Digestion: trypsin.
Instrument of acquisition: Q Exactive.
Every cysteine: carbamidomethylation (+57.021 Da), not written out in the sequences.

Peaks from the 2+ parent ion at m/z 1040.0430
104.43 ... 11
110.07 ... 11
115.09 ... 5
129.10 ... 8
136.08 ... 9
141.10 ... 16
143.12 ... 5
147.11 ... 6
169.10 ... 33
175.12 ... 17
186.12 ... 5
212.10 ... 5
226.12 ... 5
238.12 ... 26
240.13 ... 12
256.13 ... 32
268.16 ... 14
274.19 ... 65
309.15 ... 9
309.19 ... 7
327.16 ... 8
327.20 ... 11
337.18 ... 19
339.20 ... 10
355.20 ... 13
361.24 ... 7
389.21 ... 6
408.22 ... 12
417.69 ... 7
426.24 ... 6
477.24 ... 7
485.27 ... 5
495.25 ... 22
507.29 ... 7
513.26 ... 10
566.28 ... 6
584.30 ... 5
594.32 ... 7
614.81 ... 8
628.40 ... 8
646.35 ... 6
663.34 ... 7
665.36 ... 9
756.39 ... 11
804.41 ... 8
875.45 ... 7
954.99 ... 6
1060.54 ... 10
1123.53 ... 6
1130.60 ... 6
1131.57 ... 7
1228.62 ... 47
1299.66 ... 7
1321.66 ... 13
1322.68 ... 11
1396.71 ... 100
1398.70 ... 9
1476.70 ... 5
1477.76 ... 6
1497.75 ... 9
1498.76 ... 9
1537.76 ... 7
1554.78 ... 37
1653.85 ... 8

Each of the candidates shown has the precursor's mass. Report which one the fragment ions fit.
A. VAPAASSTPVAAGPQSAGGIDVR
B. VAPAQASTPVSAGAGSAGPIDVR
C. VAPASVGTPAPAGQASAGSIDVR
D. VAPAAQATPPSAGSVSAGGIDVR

It's C: VAPASVGTPAPAGQASAGSIDVR.

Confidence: 99%
Peak annotations: 175.12 (y1), 274.19 (y2), 389.21 (y3), 646.35 (y6), 804.41 (y8), 875.45 (y9), 1060.54 (y11), 1131.57 (y12), 566.28 (y12^2), 1228.62 (y13), 614.81 (y13^2), 1299.66 (y14), 1396.71 (y15), 1497.75 (y16), 1554.78 (y17), 1653.85 (y18), 954.99 (y21^2), 268.16 (b3), 339.20 (b4), 485.27 (y4-NH3), 1537.76 (y17-NH3), 408.22 (b5-H2O), 507.29 (b6-H2O), 665.36 (b8-H2O), 143.12 (a2), 141.10 (internal-AP-CO), 169.10 (internal-AP), 226.12 (internal-PAG), 238.12 (internal-PAS-H2O), 240.13 (internal-APA), 256.13 (internal-PAS), 327.16 (internal-APAS), 337.18 (internal-PAPA), 355.20 (internal-PASV), 513.26 (internal-PASVGT), 1498.76 (y16 isotope)